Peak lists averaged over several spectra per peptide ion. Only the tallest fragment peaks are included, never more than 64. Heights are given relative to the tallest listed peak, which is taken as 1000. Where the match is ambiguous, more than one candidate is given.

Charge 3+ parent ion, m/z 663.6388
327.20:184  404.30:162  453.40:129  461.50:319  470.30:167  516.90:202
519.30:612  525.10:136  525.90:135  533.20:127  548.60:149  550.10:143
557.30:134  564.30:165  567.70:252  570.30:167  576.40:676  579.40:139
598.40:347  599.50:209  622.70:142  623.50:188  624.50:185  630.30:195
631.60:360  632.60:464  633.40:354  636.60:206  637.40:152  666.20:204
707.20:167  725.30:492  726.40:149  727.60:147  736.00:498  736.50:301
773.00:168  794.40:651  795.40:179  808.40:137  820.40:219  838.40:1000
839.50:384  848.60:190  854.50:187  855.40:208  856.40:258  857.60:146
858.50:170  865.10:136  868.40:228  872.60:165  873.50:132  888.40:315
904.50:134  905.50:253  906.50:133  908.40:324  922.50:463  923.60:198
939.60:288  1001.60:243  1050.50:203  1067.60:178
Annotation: y3+ (404.30) | b8++ (470.30) | y4+ (519.30) | y9++ (576.40) | b10++ (598.40) | b6+ (725.30) | b6+ M+1 (726.40) | b12++ (736.00) | y6+ (794.40) | y6+ M+1 (795.40) | b7-H2O+ (820.40) | b7+ (838.40) | b7+ M+1 (839.50) | b14-H2O++ (848.60) | y14++ (865.10) | y7-H2O+ (904.50) | y7+ (922.50) | y7+ M+1 (923.60) | y8+ (1050.50) | b9+ (1067.60)
Candidate sequences: {"M[+15.9949]LDEGYITQQQFDQTR": "very strong"}
PTMs: oxidation on M1 | Chemical formula: C84H129N23O31S | Calculated monoisotopic mass: 1987.8946 Da | Matched intensity: 44% | From protein: Penicillin-binding protein 1A (mrcA, P02918) | Protein's organism: Escherichia coli | Residues the ladder does not order: M1-L2, D3-Y6, Q11-F12, Q14-R16

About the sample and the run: The sample was prepared from Escherichia coli. Dissociation method: CID. Expect fragment mass errors of up to 0.5 m/z.